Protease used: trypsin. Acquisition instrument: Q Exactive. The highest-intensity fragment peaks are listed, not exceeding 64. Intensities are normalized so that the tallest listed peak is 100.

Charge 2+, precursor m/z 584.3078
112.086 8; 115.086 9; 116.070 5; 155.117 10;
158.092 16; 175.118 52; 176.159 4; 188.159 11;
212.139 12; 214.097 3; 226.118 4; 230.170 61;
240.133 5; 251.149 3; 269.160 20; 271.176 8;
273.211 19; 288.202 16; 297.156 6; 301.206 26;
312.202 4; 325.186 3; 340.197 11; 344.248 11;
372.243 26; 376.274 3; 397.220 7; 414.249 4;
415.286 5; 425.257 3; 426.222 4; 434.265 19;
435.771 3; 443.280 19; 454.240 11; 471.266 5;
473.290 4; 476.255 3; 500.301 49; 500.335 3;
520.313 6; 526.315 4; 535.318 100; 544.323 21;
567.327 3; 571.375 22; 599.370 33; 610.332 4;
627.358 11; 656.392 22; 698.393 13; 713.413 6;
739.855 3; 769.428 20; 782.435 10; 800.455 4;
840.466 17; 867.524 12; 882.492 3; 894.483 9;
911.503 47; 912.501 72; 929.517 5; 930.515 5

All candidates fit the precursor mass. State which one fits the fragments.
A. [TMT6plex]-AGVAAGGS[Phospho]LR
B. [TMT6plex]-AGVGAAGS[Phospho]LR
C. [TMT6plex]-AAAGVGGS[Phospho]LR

C
Ion matches (b and y): 6 for A, 5 for B and 9 for C.

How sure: 99%
Annotation:
imm(R-NH3) 112.086
y1-NH3 158.092
y1 175.118
tag ion 230.170
y2-NH3 271.176
a1 273.211
y2 288.202
b1 301.206
a2 344.248
b2 372.243
y4-H3PO4 414.249
a3 415.286
b3 443.280
y5-H3PO4 471.266
b4 500.301
precursor-H3PO4++ 535.318
a5 571.375
b5 599.370
y7-H3PO4 627.358
b6 656.392
y8-H3PO4 698.393
b7 713.413
y9-H3PO4 769.428
b8-H3PO4 782.435